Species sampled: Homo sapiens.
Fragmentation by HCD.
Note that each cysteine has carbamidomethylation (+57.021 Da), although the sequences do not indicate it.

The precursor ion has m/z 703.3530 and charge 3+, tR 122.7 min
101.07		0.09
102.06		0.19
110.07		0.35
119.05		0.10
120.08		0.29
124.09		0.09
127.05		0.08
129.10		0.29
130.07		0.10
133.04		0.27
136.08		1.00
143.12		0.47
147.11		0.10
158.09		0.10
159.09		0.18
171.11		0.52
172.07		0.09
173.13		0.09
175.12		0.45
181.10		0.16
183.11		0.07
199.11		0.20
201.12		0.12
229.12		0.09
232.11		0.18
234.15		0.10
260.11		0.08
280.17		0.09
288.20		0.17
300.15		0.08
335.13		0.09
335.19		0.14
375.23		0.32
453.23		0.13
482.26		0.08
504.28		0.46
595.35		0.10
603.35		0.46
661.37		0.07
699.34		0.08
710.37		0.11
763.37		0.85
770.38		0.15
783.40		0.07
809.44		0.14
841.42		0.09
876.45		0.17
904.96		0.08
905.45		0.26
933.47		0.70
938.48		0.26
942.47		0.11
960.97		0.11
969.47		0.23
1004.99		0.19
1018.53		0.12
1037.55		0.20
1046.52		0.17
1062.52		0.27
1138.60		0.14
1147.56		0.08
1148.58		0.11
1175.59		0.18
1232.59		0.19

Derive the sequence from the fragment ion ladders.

The uncharged mass of the precursor at m/z 703.3530 (3+) is 2107.037 Da.

For the y series, read from the C-terminus and start from water plus a proton (19.018):
y1 175.12: +156.10 = R
y2 288.20: +113.08 = L/I
y3 375.23: +87.03 = S
y4 504.28: +129.05 = E
y5 603.35: +99.07 = V
y6 763.37: +160.02 = C(+57.02)
y8 933.47: +170.10 = a gap that could be A + V, or G + L/I
y9 1062.52: +129.05 = E
Taking the last y ion from MH+ leaves 1045.52 = a gap (residues unknown)

b series from the N-terminal end, starting value H+ (1.007):
b2 171.11: +170.10 = a gap that could be A + V, or G + L/I
b3 300.15: +129.04 = E
b? 699.34: +399.19 = a gap (residues unknown)
b? 770.38: +71.04 = A
b? 1046.52: +276.14 = a gap that could be L/I + Y
b? 1232.59: +186.07 = a gap that could be W, or A + D, or E + G

Across the two ladders, b 1232.59 to the complement of y 933.47: 57.01 = G
Across the two ladders, b 1232.59 to the complement of y 763.37: 113.09 = L/I

From these steps alone: <gap 170.10>E<gap 399.19>A<gap 276.14>EGLCVESLR. Each L may be isoleucine.

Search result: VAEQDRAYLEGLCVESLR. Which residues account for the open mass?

VA weighs 170.106, for the gap of 170.10.
QDR weighs 399.187, for the gap of 399.19.
YL weighs 276.147, for the gap of 276.14.
Whole peptide: calculated 2107.037 Da, measured 2107.037.

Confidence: 99%
Identified fragments: imm Q 101.07 | imm E 102.06 | imm C(cam) 133.04 | imm Y 136.08 | a2 143.12 | y1-NH3 158.09 | b2 171.11 | internal SL-CO 173.13 | y1 175.12 | internal SL-H2O 183.11 | internal SL 201.12 | internal VE 229.12 | internal CV-CO 232.11 | internal CV 260.11 | y2 288.20 | b3 300.15 | y3 375.23 | y4 504.28 | y5 603.35 | b6 699.34 | y6 763.37 | b7 770.38 | y13++ 783.40 | y15++ 904.96 | y8 933.47 | y16-NH3++ 960.97 | y16++ 969.47 | y17++ 1004.99 | a9 1018.53 | b9 1046.52 | y9 1062.52 | b10 1175.59 | b11 1232.59